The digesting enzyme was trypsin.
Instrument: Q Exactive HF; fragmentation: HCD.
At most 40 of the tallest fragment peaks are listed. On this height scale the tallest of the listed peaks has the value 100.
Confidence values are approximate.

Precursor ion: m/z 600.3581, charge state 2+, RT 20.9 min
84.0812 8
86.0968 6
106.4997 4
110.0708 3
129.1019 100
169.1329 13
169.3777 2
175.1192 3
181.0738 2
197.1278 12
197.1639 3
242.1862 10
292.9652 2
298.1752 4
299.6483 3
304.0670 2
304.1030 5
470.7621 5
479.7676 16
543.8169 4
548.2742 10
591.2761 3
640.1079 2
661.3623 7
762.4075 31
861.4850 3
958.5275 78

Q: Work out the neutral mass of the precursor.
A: Using (m/z − 1.00728) × 2, the mass is 1198.702 Da.

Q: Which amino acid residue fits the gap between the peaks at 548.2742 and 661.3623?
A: Spacing 113.0881 -> leucine or isoleucine (L/I), residue mass 113.0841.

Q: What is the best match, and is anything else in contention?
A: IKPVTISQASR, 99%

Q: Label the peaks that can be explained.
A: immonium K-NH3 84.0812, immonium L/I 86.0968, internal PV-CO 169.1329, y1 175.1192, internal PV 197.1278, b2 242.1862, internal PVT 298.1752, y9-H2O++ 470.7621, y9++ 479.7676, y10++ 543.8169, y5 548.2742, y6 661.3623, y7 762.4075, y8 861.4850, y9 958.5275

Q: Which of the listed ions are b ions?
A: b2.

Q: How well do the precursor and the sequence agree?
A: The deviation from the calculated m/z of 600.3590 is -1.4 ppm.